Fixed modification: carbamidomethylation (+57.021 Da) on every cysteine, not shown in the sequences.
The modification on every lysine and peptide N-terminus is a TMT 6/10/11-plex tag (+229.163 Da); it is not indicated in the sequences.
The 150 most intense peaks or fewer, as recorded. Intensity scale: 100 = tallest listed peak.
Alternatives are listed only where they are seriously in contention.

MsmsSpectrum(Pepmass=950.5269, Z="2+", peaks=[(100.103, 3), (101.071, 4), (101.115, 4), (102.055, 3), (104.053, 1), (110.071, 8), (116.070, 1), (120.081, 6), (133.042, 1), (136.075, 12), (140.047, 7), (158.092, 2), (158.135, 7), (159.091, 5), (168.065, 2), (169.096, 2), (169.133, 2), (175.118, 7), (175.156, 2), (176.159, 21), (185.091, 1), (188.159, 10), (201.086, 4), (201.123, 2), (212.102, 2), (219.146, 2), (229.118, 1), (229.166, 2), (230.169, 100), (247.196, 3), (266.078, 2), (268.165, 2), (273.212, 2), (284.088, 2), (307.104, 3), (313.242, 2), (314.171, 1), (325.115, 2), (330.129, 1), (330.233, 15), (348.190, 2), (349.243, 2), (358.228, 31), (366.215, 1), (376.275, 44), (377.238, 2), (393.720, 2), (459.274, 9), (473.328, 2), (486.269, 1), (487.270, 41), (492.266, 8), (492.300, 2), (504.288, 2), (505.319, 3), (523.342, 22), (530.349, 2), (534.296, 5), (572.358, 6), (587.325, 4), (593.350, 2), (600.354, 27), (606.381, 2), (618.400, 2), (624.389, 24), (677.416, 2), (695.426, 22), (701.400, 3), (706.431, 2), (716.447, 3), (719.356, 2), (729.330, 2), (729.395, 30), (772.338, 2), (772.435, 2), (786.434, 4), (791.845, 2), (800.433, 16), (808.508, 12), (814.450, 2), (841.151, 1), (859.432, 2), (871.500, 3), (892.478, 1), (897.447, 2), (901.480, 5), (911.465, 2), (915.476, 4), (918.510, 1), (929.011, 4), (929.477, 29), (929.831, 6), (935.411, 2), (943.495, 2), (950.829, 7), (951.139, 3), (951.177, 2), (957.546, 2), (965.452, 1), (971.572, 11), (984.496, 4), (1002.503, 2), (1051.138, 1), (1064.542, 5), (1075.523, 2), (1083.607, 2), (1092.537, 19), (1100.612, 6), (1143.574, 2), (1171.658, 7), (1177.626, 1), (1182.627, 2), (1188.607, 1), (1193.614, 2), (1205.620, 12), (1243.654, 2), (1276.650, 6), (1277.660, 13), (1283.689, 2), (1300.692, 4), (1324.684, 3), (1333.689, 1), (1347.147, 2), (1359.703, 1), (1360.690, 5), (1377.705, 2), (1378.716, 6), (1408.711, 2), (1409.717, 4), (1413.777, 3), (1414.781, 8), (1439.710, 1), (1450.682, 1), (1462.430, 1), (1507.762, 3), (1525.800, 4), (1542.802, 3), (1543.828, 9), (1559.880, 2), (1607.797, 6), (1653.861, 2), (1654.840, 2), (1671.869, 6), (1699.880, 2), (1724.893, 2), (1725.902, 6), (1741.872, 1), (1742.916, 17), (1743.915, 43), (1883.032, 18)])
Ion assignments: 376.275: y(1) +K; 523.342: y(2) +F; 624.389: y(3) +T; 695.426: y(4) +A; 808.508: y(5) +L; 971.572: y(6) +Y; 1100.612: y(7) +E; 1171.658: y(8) +A; 1300.692: y(9) +E; 1413.777: y(10) +L; 358.228: b(1) +Q; 487.270: b(2) +E; 600.354: b(3) +L; 729.395: b(4) +E; 800.433: b(5) +A; 929.477: b(6) +E; 1092.537: b(7) +Y; 1205.620: b(8) +L; 1276.650: b(9) +A; 1377.705: b(10) +T; 606.381: y(3)-H2O; 677.416: y(4)-H2O; 1525.800: y(11)-NH3; 911.465: b(6)-H2O; 1359.703: b(10)-H2O; 1360.690: b(10)-NH3; 330.233: a(1); 459.274: a(2); 572.358: a(3); 701.400: a(4); 772.435: a(5); 901.480: a(6); 1064.542: a(7); 1177.626: a(8); 201.086: int(EA); 314.171: int(LEA); 330.129: int(EAE); 348.190: int(YLA); 101.071: imm Q; 102.055: imm E; 120.081: imm F; 136.075: imm Y; 230.169: cleaved tag
Rank 1: QELEAEYLATFK, confident, 99%
PTMs: only the fixed ones
Calculated monoisotopic mass: 1899.0395 Da
Share of listed intensity explained: 59%
Cleavages seen: 11 of 11
Protein: Sorting nexin (NEMVEDRAFT_v1g161158, A7RP73)
Residues: 115-126
Order not shown by the fragments: none

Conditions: Sample origin: Nematostella vectensis. The protease here was trypsin. Acquisition instrument: Q Exactive.